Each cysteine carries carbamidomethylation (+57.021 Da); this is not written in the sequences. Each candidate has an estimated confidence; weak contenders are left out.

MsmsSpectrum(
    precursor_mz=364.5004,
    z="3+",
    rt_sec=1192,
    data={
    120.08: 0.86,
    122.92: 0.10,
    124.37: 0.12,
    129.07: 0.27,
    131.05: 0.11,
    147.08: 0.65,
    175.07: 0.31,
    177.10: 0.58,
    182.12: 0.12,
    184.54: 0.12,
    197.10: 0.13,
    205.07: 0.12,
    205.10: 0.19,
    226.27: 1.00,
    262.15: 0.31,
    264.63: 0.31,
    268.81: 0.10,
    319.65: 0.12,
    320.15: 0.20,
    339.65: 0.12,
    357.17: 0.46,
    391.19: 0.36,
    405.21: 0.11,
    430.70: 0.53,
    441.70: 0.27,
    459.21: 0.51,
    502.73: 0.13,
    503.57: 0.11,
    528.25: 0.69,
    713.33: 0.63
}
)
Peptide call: SSGFGQHESR (prob. 99%)
Molecular formula: C44H66N16O17
Calculated monoisotopic mass: 1090.4792 Da
Mass error: +0.2 ppm
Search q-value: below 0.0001
Assignments: F immonium (120.08), y4 (528.25), a2 (147.08), y6 (713.33), int GF-CO (177.10), y7++ (430.70), y8++ (459.21), y6++ (357.17), y3 (391.19), b2 (175.07), y4++ (264.63), y2 (262.15), y5-NH3++ (320.15), int GF (205.10), y9++ (502.73), y5-H2O++ (319.65)

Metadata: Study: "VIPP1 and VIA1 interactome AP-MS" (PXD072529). The study covers Synechocystis sp. PCC 6803 and Chlamydomonas reinhardtii. Experimental condition: extract: co-immunoprecipitation eluate, in-gel trypsin digest. Proteins were subjected to digestion with trypsin. The technique used to fragment the peptides was HCD.